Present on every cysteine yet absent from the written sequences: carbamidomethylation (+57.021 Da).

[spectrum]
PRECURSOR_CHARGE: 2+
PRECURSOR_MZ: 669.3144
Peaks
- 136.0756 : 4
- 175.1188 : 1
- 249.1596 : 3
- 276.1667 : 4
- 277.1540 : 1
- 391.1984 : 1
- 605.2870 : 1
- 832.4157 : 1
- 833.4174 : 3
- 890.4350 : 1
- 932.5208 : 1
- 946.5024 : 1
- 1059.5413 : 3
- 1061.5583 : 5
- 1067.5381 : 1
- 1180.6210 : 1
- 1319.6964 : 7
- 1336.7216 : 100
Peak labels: none made
Putative peptide: GDDIDGVAFETAK
Match confidence: about even, 60%
Not ruled out: none of these (about even, 40%)
Neutral mass: 1336.614 Da

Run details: The sample was obtained from Nicotiana benthamiana. The sample: material: leaf nuclear fractions and isolated Cajal bodies; extract: fluorescence-activated sorted nuclei and particles, crosslink reversed; method: label-free, Orbitrap Exploris 480, top20 HCD; pooled peak list. The peptides come from proteins digested with trypsin. The peak lists were processed by MaxQuant, which moves fragments of known charge to their 1+ m/z.